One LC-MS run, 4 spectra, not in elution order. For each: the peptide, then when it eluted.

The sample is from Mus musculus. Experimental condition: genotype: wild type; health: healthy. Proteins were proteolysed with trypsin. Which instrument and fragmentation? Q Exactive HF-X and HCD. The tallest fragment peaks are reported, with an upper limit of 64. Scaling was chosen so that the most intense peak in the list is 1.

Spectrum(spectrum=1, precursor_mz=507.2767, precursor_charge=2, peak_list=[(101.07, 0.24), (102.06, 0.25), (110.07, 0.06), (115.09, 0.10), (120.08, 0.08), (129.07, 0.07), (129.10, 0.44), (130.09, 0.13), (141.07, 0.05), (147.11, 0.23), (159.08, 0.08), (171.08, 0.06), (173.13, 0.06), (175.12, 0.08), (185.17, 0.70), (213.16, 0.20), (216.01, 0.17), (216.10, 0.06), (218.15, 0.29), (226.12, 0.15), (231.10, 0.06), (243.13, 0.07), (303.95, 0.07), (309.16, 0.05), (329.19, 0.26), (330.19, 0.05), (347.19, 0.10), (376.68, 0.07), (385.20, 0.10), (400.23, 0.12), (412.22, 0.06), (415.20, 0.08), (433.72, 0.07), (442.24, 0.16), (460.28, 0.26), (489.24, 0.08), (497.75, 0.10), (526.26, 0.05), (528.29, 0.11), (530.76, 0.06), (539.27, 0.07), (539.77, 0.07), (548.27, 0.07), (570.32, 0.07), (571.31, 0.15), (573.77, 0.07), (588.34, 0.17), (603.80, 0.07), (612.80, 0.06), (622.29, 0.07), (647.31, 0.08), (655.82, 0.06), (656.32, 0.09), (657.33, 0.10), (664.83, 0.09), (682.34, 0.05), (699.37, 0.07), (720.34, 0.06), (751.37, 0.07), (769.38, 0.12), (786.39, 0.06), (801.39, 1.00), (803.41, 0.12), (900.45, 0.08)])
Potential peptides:
* LVGSEQAPGR - 0.90
Peak identities:
101.07  immonium Q
102.06  immonium E
175.12  y1
185.17  a2
213.16  b2
226.12  int APG
400.23  y4
528.29  y5
657.33  y6
801.39  y8
900.45  y9
Eluted at 31.1 min

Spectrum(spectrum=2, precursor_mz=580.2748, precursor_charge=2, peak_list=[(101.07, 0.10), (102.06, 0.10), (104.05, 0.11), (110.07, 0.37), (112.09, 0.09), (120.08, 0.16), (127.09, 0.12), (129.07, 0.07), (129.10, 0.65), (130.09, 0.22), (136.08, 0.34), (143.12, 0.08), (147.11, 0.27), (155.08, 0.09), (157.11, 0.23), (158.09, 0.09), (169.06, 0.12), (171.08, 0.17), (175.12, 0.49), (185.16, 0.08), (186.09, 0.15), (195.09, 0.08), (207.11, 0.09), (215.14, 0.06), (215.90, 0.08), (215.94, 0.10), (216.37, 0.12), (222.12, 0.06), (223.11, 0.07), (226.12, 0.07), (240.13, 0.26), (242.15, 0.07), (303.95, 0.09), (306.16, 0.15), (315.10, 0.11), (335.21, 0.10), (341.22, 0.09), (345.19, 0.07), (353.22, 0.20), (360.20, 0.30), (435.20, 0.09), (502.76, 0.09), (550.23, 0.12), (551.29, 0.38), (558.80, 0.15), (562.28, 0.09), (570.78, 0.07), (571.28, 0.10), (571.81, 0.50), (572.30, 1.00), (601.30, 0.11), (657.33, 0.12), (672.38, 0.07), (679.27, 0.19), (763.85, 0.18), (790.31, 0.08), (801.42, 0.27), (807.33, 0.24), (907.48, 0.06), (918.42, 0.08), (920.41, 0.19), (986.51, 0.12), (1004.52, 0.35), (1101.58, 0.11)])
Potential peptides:
* [-17.0265]-QKLQEDEMR - 0.99
Peak identities:
101.07  immonium Q
102.06  immonium E
104.05  immonium M
112.09  immonium R-NH3
157.11  y1-H2O
158.09  y1-NH3
175.12  y1
222.12  b2-H2O
223.11  b2-NH3
240.13  b2
306.16  y2
335.21  b3-H2O
353.22  b3
435.20  y3
550.23  y4
571.28  p-H2O²⁺
679.27  y5
790.31  y6-NH3
807.33  y6
920.41  y7
Looks chimeric with: RPTGLFEGQR [z=2] - y3 360.20, b6 672.38, b7 801.42, y9 1004.52
Eluted at 42.2 min

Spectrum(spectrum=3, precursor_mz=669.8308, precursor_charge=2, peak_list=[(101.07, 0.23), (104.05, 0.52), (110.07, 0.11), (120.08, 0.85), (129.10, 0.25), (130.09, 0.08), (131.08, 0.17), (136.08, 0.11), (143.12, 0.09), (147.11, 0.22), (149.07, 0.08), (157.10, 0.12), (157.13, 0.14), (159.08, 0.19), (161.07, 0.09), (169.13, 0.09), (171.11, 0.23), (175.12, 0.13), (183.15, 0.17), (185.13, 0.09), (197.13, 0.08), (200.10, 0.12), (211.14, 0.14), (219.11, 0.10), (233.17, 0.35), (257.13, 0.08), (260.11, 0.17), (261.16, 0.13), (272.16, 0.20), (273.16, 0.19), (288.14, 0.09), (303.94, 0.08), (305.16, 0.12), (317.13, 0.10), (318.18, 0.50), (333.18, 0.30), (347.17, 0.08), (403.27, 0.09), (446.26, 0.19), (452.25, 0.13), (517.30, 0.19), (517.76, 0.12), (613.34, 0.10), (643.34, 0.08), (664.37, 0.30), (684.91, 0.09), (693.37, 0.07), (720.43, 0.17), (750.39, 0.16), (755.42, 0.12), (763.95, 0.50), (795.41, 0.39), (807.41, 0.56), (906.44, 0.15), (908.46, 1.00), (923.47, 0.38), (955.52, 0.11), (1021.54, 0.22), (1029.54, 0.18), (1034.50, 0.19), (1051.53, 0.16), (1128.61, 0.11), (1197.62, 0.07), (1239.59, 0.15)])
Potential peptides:
* VGMQQMFALGEK - 0.99
Peak identities:
101.07  immonium Q
104.05  immonium M
120.08  immonium F
129.10  a2
130.09  y1-NH3
147.11  y1
157.10  b2
288.14  b3
317.13  int GMQ
333.18  y3
446.26  y4
517.30  y5
664.37  y6
795.41  y7
906.44  y8-NH3
923.47  y8
1034.50  y9-NH3
1051.53  y9
1239.59  y11
Looks chimeric with: VAFITGGGSGIGFR [z=2] - b2 171.11, y1 175.12, b3 318.18, y7 693.37, y8 750.39, y9 807.41, y10 908.46, y11 1021.54
Eluted at 84.5 min

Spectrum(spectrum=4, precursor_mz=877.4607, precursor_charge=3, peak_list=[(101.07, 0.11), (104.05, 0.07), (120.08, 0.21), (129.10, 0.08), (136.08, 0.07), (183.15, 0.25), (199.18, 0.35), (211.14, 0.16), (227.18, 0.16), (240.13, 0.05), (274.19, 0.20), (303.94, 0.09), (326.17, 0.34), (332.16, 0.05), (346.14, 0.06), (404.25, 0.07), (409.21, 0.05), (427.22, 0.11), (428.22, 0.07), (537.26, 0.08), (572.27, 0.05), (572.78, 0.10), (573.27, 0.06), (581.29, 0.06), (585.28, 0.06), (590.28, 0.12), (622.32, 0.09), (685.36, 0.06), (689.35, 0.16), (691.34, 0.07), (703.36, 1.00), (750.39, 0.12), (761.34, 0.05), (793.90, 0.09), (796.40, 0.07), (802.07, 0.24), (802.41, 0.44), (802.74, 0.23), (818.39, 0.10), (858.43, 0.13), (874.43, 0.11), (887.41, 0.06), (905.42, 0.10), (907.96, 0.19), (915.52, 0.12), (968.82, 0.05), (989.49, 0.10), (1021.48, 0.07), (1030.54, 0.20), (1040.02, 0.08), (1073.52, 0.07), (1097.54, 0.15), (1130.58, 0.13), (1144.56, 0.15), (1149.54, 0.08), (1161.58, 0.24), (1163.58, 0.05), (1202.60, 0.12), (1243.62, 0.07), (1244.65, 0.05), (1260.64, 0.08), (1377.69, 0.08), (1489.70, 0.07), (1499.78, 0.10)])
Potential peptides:
* LLPLDTYVESPAAVMDLVPSDKEK - 0.99
Peak identities:
104.05  immonium M
129.10  y1-H2O
136.08  immonium Y
183.15  int LP-CO
199.18  a2
211.14  int LP
227.18  b2
240.13  int PAA
326.17  int PLD
346.14  int VMD
404.25  y3
427.22  int PLDT
428.22  int PSDK
572.78  y10-NH3²⁺
581.29  y10²⁺
590.28  int PLDTY
622.32  y11-NH3²⁺
685.36  y6-H2O
689.35  int PLDTYV
703.36  y6
750.39  y14²⁺
793.90  y15²⁺
802.07  y22³⁺
858.43  y16²⁺
907.96  y17²⁺
915.52  b8
989.49  y18²⁺
1030.54  y9
1040.02  y19²⁺
1097.54  y20²⁺
1144.56  y10-NH3
1161.58  y10
1202.60  y22²⁺
1243.62  y11-NH3
1260.64  y11
1499.78  y14
Eluted at 109.8 min